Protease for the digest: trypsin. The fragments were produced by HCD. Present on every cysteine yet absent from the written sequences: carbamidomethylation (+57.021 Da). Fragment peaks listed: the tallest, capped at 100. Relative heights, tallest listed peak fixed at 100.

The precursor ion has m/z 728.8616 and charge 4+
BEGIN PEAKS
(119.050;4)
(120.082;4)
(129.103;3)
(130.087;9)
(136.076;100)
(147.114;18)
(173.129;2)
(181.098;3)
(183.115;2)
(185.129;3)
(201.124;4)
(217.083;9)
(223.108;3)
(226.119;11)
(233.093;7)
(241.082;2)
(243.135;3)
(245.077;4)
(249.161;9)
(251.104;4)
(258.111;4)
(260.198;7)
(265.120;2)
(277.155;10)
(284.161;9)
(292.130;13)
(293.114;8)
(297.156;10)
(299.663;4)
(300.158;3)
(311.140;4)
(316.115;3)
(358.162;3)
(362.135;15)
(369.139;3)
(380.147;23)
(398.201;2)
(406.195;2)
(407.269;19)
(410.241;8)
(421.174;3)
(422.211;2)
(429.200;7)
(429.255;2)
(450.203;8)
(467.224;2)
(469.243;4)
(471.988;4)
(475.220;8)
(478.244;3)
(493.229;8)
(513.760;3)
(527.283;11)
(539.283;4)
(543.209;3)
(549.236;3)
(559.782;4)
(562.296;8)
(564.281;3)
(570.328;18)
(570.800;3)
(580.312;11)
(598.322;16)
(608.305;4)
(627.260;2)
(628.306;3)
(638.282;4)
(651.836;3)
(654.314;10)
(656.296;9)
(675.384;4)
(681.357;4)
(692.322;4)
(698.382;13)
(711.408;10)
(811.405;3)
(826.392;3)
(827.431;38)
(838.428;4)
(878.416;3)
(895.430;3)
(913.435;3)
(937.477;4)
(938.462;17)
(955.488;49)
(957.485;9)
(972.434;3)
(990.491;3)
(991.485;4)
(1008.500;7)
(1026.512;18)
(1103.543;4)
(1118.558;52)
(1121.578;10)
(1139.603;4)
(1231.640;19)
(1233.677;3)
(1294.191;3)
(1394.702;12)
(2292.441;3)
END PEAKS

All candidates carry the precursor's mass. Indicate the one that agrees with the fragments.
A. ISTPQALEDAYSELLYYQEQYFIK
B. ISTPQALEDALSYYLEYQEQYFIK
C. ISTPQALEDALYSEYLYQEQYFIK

The answer is ISTPQALEDALYSEYLYQEQYFIK, option C. Matching b and y ions: 16 for A, 16 for B and 18 for C.

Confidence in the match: near certain
Peak annotations:
120.082: imm F
129.103: y1-H2O
130.087: y1-NH3
136.076: imm Y
147.114: y1
173.129: a2
183.115: b2-H2O
185.129: int AL
201.124: b2
217.083: int SE
223.108: int YS-CO
226.119: int PQ
233.093: int YS-H2O
243.135: int LE
245.077: int ED
251.104: int YS
258.111: int QE
260.198: y2
265.120: int EY-CO
277.155: y4-NH3(2+)
284.161: b3-H2O
292.130: int YQ
293.114: int EY
297.156: int PQA
300.158: int DAL
311.140: int YF
316.115: int EDA
358.162: int LED
362.135: int YSE-H2O
380.147: int YSE
407.269: y3
410.241: int PQAL
421.174: int YQE
429.200: int ALED
469.243: y7-H2O(2+)
478.244: y7(2+)
493.229: int LYSE
527.283: b5
539.283: int PQALE
543.209: int YSEY
549.236: int YQEQ
559.782: y8(2+)
570.328: y4
580.312: b6-H2O
598.322: b6
654.314: int PQALED
681.357: y5-NH3
698.382: y5
711.408: b7
827.431: y6
878.416: y13-H2O(2+)
937.477: b9-H2O
955.488: b9
1008.500: b10-H2O
1026.512: b10
1118.558: y8
1121.578: b11-H2O
1139.603: b11
1231.640: y9
1394.702: y10